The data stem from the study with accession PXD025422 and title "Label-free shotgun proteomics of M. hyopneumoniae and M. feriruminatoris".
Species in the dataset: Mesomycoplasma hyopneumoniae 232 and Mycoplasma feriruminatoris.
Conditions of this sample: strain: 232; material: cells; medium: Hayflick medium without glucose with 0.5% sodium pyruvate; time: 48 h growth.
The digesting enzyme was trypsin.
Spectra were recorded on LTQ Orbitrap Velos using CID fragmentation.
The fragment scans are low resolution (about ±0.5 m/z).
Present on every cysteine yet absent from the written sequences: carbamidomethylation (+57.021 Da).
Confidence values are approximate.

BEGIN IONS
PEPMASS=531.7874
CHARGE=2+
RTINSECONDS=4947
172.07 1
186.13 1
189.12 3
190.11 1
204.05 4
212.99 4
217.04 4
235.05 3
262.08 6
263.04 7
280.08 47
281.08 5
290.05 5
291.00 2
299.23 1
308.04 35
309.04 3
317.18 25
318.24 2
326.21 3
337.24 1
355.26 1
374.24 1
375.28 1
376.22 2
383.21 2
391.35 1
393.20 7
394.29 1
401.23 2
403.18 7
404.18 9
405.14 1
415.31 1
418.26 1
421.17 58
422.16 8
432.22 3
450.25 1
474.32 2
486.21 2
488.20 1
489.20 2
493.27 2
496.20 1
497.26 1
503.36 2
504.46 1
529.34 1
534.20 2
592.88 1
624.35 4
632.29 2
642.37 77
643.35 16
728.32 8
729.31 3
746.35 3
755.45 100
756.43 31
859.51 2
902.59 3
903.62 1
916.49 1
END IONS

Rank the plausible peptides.
CFILPDLGK
How sure: high
Other possibilities: -

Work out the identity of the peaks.
- 755.45: y7
- 642.37: y6
- 421.17: b3
- 280.08: a2
- 308.04: b2
- 756.43: y7 iso1
- 317.18: y3
- 643.35: y6 iso1
- 404.18: b3-17
- 728.32: b6-18
- 422.16: b3 iso1
- 393.20: a3
- 403.18: b3-18
- 290.05: b2-18
- 204.05: y2
- 624.35: y6-18
- 746.35: b6
- 902.59: y8
- 432.22: y4
- 729.31: b6-18 iso1
- 859.51: b7
- 903.62: y8 iso1
- 405.14: b3-17 iso1

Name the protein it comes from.
Alpha-1-antiproteinase (SERPINA1, P34955, Bos taurus), residues 273 to 281.

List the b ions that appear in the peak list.
b2, b3, b6 and b7.